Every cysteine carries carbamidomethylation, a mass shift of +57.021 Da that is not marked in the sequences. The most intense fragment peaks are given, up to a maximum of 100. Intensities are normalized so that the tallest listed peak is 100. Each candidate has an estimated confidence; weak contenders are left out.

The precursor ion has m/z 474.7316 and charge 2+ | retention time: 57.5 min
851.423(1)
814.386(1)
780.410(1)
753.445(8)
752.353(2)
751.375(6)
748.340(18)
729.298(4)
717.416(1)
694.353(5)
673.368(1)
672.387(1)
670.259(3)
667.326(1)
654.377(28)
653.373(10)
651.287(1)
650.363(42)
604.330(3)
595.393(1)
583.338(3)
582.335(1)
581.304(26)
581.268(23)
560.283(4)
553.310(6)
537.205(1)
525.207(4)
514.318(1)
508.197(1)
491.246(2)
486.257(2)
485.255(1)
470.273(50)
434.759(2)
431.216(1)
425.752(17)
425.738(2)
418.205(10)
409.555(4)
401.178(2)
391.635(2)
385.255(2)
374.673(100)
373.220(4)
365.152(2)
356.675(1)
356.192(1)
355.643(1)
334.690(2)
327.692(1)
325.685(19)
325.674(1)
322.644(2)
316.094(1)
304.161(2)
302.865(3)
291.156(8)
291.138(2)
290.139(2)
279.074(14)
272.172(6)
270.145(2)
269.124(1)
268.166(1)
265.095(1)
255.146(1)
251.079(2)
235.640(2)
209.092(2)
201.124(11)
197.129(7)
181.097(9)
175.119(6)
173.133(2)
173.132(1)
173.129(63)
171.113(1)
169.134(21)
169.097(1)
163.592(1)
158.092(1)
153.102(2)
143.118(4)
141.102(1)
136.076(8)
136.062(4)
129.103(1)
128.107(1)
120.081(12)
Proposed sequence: SLPT[Phospho]PPTR (98%)
PTMs: phosphorylation on T4 | Bond coverage: 6 of 7 | Protein match: Microtubule-associated protein tau (MAPT, P10636) | Residues: 531-538 | Protein's organism: Homo sapiens | Precursor neutral mass: 947.449 Da
Annotated peaks: 158.092 y1-NH3 | 173.129 a2 | 175.119 y1 | 201.124 b2 | 235.640 y4²⁺ | 251.079 int PT[Phospho]-CO | 279.074 int PT[Phospho] | 325.685 y6-H3PO4²⁺ | 356.192 y3-NH3 | 373.220 y3 | 374.673 y6²⁺ | 431.216 y7²⁺ | 470.273 y4 | 553.310 y5-H3PO4 | 650.363 y6-H3PO4 | 651.287 y5 | 748.340 y6

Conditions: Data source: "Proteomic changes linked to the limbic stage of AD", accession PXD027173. Sample: Homo sapiens. Postmortem brain regions affected in the limbic stage of Alzheimer's disease (Braak III-IV) were compared with control brains by global proteomics, acetylation stoichiometry and phosphoproteomics. The regions are total hippocampus, CA1, entorhinal cortex and perirhinal cortex. Only 7 runs are deposited here, all from Alzheimer's disease tissue, mostly phosphoproteome runs. Sample details: material: brain tissue, entorhinal cortex; clinical group: Alzheimer's disease (Braak stage III-IV); extract: Fe(III)-IMAC phosphopeptide enrichment. The protein sample was treated with trypsin for digestion. Spectra were acquired by HCD fragmentation; the instrument was Q Exactive HF.